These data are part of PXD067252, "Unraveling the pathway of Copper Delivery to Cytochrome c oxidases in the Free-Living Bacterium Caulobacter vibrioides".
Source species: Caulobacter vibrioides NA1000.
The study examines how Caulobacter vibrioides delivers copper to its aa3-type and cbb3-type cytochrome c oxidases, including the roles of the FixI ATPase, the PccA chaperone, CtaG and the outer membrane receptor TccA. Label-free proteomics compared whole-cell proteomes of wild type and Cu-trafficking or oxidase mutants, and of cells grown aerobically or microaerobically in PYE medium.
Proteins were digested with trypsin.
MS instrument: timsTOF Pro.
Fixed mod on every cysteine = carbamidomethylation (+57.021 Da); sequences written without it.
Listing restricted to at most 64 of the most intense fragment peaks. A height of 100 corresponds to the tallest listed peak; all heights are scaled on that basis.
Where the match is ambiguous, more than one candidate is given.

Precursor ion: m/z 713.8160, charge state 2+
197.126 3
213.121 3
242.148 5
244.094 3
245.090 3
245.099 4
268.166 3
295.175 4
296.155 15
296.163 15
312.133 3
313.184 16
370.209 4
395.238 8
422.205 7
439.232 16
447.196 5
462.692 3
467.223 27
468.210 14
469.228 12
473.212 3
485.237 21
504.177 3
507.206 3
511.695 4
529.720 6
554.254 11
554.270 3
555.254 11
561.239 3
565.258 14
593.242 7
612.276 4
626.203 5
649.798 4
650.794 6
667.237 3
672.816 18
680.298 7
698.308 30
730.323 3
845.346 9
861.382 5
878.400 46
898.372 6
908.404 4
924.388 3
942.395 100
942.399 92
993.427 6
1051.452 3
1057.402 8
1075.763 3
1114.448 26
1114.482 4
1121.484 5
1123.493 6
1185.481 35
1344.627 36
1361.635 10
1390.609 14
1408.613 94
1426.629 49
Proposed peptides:
1) QLAGDPM(ox)SGDTYR [99%]
Precursor error: -1.4 ppm | Matched intensity: 53% | Cleavages seen: 9 of 12 | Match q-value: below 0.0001 | Source protein: 30S ribosomal protein S1 (CCNA_03702, A0A0H3CCW5) | Residues: 445-457 | Taxon: Caulobacter vibrioides | Observed mass: 1425.617 Da
What each peak is: y3 (439.23) | y4 (554.25) | y6 (698.31) | y7 (845.35) | y8 (942.40) | y10 (1114.45) | y11 (1185.48) | y11(2+) (593.24) | y12(2+) (649.80) | b2 (242.15) | b3 (313.18) | b4 (370.21) | b5 (485.24) | y3-NH3 (422.21) | y6-H2O (680.30) | y8-CH4SO (878.40) | y8-H2O (924.39) | y8-H2O(2+) (462.69) | y9-CH4SO (993.43) | y11-CH4SO (1121.48) | b3-H2O (295.18) | b3-NH3 (296.16) | b5-H2O (467.22) | b5-NH3 (468.21) | b6-NH3 (565.26) | precursor (1426.63) | int AGD (244.09) | int PM(ox)SGD (504.18)